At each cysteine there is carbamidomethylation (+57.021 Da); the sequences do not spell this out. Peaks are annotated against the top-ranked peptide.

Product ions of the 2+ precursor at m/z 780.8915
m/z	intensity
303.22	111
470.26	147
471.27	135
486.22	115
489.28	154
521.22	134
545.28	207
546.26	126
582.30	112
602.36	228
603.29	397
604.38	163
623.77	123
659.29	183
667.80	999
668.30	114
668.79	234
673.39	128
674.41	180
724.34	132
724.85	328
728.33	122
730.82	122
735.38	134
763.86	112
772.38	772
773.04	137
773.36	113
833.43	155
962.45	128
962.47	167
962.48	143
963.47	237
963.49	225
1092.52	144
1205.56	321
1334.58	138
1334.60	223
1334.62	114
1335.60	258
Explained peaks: 303.22 = y2; 470.26 = b4; 471.27 = y4-H2O; 486.22 = IENE internal; 489.28 = y4; 546.26 = y9²⁺; 602.36 = y5; 603.29 = y10²⁺; 659.29 = y11-NH3²⁺; 667.80 = y11²⁺; 673.39 = y6; 724.34 = y12²⁺; 728.33 = b6; 772.38 = precursor-NH3²⁺; 833.43 = y7; 962.48 = y8; 1205.56 = y10; 1334.60 = y11; 1335.60 = y11+i
Call: IIENEECALADRK (firm)
Modifications: only the fixed ones
Molecular formula: C64H109N19O24S
Calculated mass: 1559.7614 Da
Error: +4.5 ppm
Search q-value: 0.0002
Organism: Candidatus Lokiarchaeum
Residues the ladder does not order: A10-D11, R12-K13

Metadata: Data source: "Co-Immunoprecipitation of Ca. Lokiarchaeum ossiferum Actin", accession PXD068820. The sample derives from Candidatus Lokiarchaeum ossiferum. Recorded for this sample: material: formaldehyde-crosslinked cell lysate; treatment: IgG beads (control); extract: immunoprecipitation, on-bead digest. The digestion used trypsin. Measurements were performed with timsTOF HT as the instrument.